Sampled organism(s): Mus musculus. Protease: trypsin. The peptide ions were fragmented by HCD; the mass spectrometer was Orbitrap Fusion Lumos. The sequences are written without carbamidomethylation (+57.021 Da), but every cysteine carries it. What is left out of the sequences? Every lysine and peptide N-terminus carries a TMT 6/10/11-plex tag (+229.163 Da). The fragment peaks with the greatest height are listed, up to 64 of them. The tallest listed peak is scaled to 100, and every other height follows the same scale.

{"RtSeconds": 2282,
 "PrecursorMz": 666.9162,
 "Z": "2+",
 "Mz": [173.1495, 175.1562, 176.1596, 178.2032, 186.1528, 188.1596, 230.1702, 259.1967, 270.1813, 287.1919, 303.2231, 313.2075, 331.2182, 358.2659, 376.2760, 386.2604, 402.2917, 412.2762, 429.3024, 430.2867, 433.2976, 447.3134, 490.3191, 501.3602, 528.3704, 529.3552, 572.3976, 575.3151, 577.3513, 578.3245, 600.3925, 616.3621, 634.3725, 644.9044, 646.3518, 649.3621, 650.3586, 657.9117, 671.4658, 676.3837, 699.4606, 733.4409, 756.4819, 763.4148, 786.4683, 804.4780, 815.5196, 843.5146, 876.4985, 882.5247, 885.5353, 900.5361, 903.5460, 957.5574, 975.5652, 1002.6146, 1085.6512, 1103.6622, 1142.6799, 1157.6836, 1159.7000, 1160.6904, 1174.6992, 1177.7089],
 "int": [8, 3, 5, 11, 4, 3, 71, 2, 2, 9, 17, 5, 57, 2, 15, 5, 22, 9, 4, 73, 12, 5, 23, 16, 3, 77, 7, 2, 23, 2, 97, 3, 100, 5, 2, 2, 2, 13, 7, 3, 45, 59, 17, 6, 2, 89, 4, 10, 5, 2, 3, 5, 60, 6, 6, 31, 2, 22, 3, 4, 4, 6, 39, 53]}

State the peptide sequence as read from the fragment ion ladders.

Converting the precursor at m/z 666.9162 (2+) to neutral mass gives 1331.818 Da.

The y series is read from the C-terminus and starts from water plus a proton (19.018):
y1 376.2760: +357.2582 = K(+229.16)
y2 433.2976: +57.0216 = G
y3 490.3191: +57.0215 = G
y4 577.3513: +87.0322 = S
y5 634.3725: +57.0212 = G
y6 733.4409: +99.0684 = V
y7 804.4780: +71.0371 = A
y8 903.5460: +99.0680 = V
y9 1002.6146: +99.0686 = V
Gap from the last y ion to MH+: 330.21 = T with the terminal +229.16

b-ion series, N-terminus onward, starting at 1.007 (a proton):
b1 331.2182: +330.2109 = T with the terminal +229.16
b2 430.2867: +99.0685 = V
b3 529.3552: +99.0685 = V
b4 600.3925: +71.0373 = A
b5 699.4606: +99.0681 = V
b6 756.4819: +57.0213 = G
b7 843.5146: +87.0327 = S
b8 900.5361: +57.0215 = G
b9 957.5574: +57.0213 = G
(MH+ - H2O) less the final b ion: 357.26 = K(+229.16)

The spectrum matches TVVAVGSGGK, whose calculated mass is 1331.818 Da.

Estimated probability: 99%
Explained peaks:
ion	m/z
tag ion	230.1702
int VVA	270.1813
a1	303.2231
b1	331.2182
y1-H2O	358.2659
y1	376.2760
a2	402.2917
b2-H2O	412.2762
b2	430.2867
y2	433.2976
y3	490.3191
a3	501.3602
b3	529.3552
a4	572.3976
y4	577.3513
b4	600.3925
y5-H2O	616.3621
y5	634.3725
parent-H2O++	657.9117
a5	671.4658
b5	699.4606
y6	733.4409
b6	756.4819
y7-H2O	786.4683
y7	804.4780
a7	815.5196
b7	843.5146
b8-H2O	882.5247
y8-H2O	885.5353
b8	900.5361
y8	903.5460
b9	957.5574
y9	1002.6146